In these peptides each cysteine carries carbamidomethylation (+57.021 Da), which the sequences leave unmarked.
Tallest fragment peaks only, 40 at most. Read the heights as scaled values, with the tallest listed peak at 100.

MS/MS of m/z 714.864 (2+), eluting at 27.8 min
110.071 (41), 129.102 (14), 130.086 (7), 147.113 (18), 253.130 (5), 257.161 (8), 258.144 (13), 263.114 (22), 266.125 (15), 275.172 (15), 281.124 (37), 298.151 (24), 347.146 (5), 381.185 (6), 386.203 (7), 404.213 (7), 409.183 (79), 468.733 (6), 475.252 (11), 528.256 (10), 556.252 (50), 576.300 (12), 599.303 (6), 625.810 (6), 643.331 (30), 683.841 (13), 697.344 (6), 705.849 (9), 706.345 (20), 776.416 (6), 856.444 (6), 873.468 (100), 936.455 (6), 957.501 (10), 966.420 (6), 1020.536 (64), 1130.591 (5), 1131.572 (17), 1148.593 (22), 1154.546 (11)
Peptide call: (ac)-THQFPSLTAEQK, probable, 90%
Molecular formula: C63H97N17O21
Matched intensity: 91%
Bonds covered: 10 of 11
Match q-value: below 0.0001
Residues the ladder does not order: S6-L7
Explained peaks: 147.11 y1 | 275.17 y2 | 404.21 y3 | 475.25 y4 | 576.30 y5 | 776.42 y7 | 873.47 y8 | 1020.54 y9 | 1148.59 y10 | 643.33 y11^2 | 281.12 b2 | 409.18 b3 | 556.25 b4 | 1154.55 b10 | 129.10 y1-H2O | 130.09 y1-NH3 | 257.16 y2-H2O | 258.14 y2-NH3 | 386.20 y3-H2O | 856.44 y8-NH3 | 1130.59 y10-H2O | 1131.57 y10-NH3 | 263.11 b2-H2O | 936.46 b8-H2O | 468.73 b8-H2O^2 | 253.13 a2 | 381.19 a3 | 528.26 a4 | 705.85 parent-H2O^2 | 706.35 parent-NH3^2 | 266.13 HQ internal | 599.30 PSLTAE internal | 110.07 imm. H

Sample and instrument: The sample was prepared from Scophthalmus maximus. Sample conditions: material: liver lipid droplets; time: 48 hours post-injection; treatment: PBS injection (control). Proteolysis: trypsin. Precursors were fragmented using HCD; instrument: Q Exactive HF.